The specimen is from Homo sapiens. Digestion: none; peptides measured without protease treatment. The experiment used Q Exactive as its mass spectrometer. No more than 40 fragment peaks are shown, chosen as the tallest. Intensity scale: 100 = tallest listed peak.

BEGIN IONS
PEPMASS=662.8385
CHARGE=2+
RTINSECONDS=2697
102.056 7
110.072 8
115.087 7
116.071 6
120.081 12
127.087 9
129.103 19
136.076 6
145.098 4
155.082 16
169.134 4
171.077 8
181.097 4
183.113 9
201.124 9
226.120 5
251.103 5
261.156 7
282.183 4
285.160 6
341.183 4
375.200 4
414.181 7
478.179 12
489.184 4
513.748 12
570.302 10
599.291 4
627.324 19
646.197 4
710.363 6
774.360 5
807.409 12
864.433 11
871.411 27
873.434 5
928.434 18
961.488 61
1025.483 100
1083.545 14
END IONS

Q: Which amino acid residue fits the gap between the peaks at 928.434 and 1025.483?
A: The gap amounts to 97.049; the matching residue is proline (P) at residue mass 97.053.

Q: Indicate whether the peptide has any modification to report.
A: Yes, it is modified: oxidation on M7.

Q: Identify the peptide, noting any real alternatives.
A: ISVPGPM(ox)GPSGPRG (99%)

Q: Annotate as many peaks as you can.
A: y11+ 1025.483, y11-CH4SO+ 961.488, y9+ 871.411, y7+ 627.324, y10+ 928.434, int PG 155.082, y9-CH4SO+ 807.409, y10-CH4SO+ 864.433, y6+ 570.302, b2-H2O+ 183.113, int PG-CO 127.087, b2+ 201.124, y8-CH4SO+ 710.363, y8+ 774.360, int SVPG 341.183, b3-H2O+ 282.183

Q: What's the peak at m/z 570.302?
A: The signal at m/z 570.302 corresponds to y6+, namely the last 6 residues (PSGPRG), charge 1+.